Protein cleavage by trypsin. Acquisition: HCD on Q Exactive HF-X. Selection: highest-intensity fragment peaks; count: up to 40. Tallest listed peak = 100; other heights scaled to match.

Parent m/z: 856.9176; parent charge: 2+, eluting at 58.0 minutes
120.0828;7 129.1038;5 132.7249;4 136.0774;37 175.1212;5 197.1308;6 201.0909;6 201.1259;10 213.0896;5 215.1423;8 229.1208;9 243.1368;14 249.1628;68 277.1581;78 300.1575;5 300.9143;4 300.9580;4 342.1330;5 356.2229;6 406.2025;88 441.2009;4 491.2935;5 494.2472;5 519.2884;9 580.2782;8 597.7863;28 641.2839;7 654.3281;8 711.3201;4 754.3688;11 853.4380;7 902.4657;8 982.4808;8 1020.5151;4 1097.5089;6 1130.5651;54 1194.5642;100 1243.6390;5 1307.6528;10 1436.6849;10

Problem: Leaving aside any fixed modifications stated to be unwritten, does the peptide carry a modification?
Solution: Yes. Modification entry: oxidation on M10.

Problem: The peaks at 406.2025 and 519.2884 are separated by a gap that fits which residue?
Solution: Taking the difference yields 113.0859, in agreement with leucine or isoleucine (L/I), residue mass 113.0841.

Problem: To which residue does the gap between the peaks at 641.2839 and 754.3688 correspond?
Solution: The spacing comes out at 113.0849. That corresponds to leucine or isoleucine (L/I), residue mass 113.0841.

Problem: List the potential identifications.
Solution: YLELPDEVLM(ox)TSMR [good]

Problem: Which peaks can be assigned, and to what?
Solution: y1 at 175.12 | y4 at 494.25 | y5 at 641.28 | y6 at 754.37 | y7 at 853.44 | y8 at 982.48 | y9 at 1097.51 | y10 at 1194.56 | y10^2 at 597.79 | y11 at 1307.65 | y11^2 at 654.33 | y12 at 1436.68 | b2 at 277.16 | b3 at 406.20 | b4 at 519.29 | y10-CH4SO at 1130.57 | a2 at 249.16 | a4 at 491.29 | EV-CO internal at 201.13 | PD internal at 213.09 | LE-CO internal at 215.14 | EV internal at 229.12 | LE internal at 243.14 | PDE internal at 342.13 | LEL internal at 356.22 | PDEV internal at 441.20 | imm Y at 136.08

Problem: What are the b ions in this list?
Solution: b2, b3 and b4.

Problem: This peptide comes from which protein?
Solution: Glycine--tRNA ligase beta subunit (glyS, A0ABS7V3V9, Leuconostoc gelidum), residues 266 to 279; the same sequence is also encoded elsewhere (other genes: 1).

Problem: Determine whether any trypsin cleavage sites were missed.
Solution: Missed cleavages: none.